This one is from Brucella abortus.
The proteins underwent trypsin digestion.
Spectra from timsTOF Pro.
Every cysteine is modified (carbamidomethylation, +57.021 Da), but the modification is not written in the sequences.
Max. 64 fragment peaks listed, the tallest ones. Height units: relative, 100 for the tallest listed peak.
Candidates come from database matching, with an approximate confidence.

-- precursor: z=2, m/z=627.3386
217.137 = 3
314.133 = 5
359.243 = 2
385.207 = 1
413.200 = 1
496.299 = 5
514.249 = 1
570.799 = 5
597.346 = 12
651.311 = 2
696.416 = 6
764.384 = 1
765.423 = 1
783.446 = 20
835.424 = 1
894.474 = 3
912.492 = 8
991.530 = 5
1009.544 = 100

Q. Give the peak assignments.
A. 359.243 (y3); 496.299 (y4); 597.346 (y5); 696.416 (y6); 783.446 (y7); 912.492 (y8); 1009.544 (y9); 570.799 (y10²⁺); 894.474 (y8-H2O); 991.530 (y9-H2O); 217.137 (a2); 314.133 (int. PES); 514.249 (int. PESVT); 651.311 (int. PESVTH)

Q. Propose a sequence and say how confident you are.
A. IMPESVTHLAR
Confidence: near certain

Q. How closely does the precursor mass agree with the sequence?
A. Error +2.3 ppm vs. calculated m/z 627.3372.